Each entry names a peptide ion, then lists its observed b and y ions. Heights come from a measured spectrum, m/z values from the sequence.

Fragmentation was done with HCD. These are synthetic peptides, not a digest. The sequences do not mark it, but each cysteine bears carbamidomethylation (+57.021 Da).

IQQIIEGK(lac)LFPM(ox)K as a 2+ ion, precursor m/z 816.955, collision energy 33
147.113 21 y1
242.150 78 b2
294.148 23 y2
370.208 62 b3
391.201 100 y3
483.293 17 b4
538.269 29 y4
651.353 8 y5
760.413 8 y12(2+)
908.491 16 y7
982.557 5 b8
1037.534 15 y8
1150.618 19 y9
1263.702 9 y10
1391.760 10 y11

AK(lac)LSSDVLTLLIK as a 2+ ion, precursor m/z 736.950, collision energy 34
147.113 18 y1
260.197 9 y2
272.160 100 b2
373.281 10 y3
385.245 17 b3
486.365 7 y4
587.413 11 y5
700.497 10 y6
799.565 7 y7
914.592 6 y8
1001.624 12 y9
1088.656 56 y10
1201.740 49 y11

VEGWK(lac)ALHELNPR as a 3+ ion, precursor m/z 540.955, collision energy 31
175.119 100 y1
229.118 32 b2
272.172 22 y2
286.140 3 b3
383.204 23 y6(2+)
386.215 5 y3
475.264 5 y8(2+)
499.299 12 y4
575.322 16 y9(2+)
618.325 2 b10(2+)
628.341 14 y5
668.362 8 y10(2+)
672.335 7 b5
696.873 24 y11(2+)
743.372 3 b6
761.394 39 y12(2+)
765.400 27 y6
878.484 12 y7
949.521 23 y8
993.515 3 b8
1149.637 7 y9

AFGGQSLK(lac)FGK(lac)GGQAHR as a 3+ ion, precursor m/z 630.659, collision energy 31
175.119 100 y1
219.113 40 b2
276.134 7 b3
284.651 1 y5(2+)
312.178 28 y2
333.156 1 b4
413.220 8 y7(2+)
441.731 18 y8(2+)
461.214 3 b5
515.265 13 y9(2+)
533.272 4 b10(2+)
548.246 25 b6
568.295 17 y5
615.323 44 y10(2+)
625.316 75 y6
661.330 11 b7
671.865 4 y11(2+)
715.381 36 y12(2+)
807.921 11 y14(2+)
825.433 13 y7
836.432 63 y15(2+)
882.454 48 y8
909.966 1 y16(2+)
1008.515 1 b9
1029.522 73 y9
1065.536 2 b10
1229.639 21 y10
1342.723 3 y11
1429.755 1 y12

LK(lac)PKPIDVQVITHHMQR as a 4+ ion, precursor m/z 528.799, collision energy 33
175.119 10 y1
286.142 13 y4(2+)
303.178 6 y2
314.207 39 b2
318.708 4 b5(2+)
354.672 14 y5(2+)
375.250 2 b6(2+)
405.195 13 y6(2+)
432.763 4 b7(2+)
434.218 18 y3
461.737 20 y7(2+)
511.272 24 y8(2+)
525.280 18 y13(3+)
546.327 2 b9(2+)
567.979 6 y14(3+)
571.277 43 y4
575.301 13 y9(2+)
600.330 5 y15(3+)
624.835 15 y10(2+)
667.035 5 y16(3+)
682.349 32 y11(2+)
708.336 23 y5
738.891 12 y12(2+)
749.492 2 b6
787.417 100 y13(2+)
809.384 43 y6
851.464 3 y14(2+)
864.519 9 b7
922.468 30 y7
963.587 2 b8
1021.536 16 y8
1091.646 2 b9
1149.595 13 y9
1248.663 4 y10
1363.690 6 y11

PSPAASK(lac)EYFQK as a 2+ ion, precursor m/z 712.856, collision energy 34
147.113 52 y1
185.092 49 b2
275.171 31 y2
353.182 10 b4
422.240 32 y3
424.219 5 b5
585.303 43 y4
620.814 94 y10(2+)
664.330 5 y11(2+)
714.346 26 y5
914.462 18 y6
1001.494 77 y7
1072.531 100 y8
1143.568 75 y9
1240.621 67 y10
1278.600 12 b11
1327.653 18 y11

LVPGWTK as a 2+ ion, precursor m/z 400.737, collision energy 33
147.113 30 y1
213.160 22 b2
248.160 34 y2
294.661 61 y5(2+)
344.195 2 y6(2+)
434.240 20 y3
491.261 56 y4
588.314 100 y5

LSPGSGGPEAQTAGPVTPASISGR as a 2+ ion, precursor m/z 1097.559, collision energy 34
175.119 17 y1
232.140 10 y2
319.172 20 y3
355.198 8 b4
432.257 10 y4
519.289 15 y5
687.378 100 y7
782.368 9 b9
788.426 37 y8
984.547 39 y10
997.500 54 y22(2+)
1041.569 80 y11
1112.606 51 y12
1213.654 53 y13
1307.623 11 b15
1341.712 28 y14
1412.749 29 y15
1638.845 9 y17

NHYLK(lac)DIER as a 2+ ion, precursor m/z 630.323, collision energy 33
175.119 24 y1
252.109 63 b2
304.162 4 y2
415.172 19 b3
417.246 20 y3
504.772 1 y7(2+)
528.257 4 b4
532.273 12 y4
573.301 19 y8(2+)
728.373 1 b5
732.389 27 y5
843.400 4 b6
845.473 60 y6
956.484 1 b7
1008.536 100 y7
1085.526 1 b8
1145.595 1 y8

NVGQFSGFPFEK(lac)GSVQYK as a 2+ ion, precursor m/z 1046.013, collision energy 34
136.074 39 Imm-Y
147.113 44 y1
214.119 72 b2
271.140 18 b3
310.176 25 y2
399.199 20 b4
438.235 28 y3
537.303 13 y4
624.335 11 y5
681.357 60 y6
773.383 16 y13(2+)
881.473 22 y7
1010.515 17 y8
1157.584 16 y9
1254.636 100 y10
1458.726 13 y12
1545.758 19 y13

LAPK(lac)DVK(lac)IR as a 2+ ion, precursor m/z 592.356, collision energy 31
175.119 7 y1
185.128 11 b2
282.181 1 b3
288.203 3 y2
294.197 1 y4(2+)
348.700 1 b6(2+)
451.769 1 y6(2+)
482.297 1 b4
488.319 3 y3
500.295 100 y7(2+)
535.814 5 y8(2+)
587.388 6 y4
696.393 1 b6
702.414 17 y5
896.509 1 b7
902.531 9 y6
999.583 27 y7
1070.620 1 y8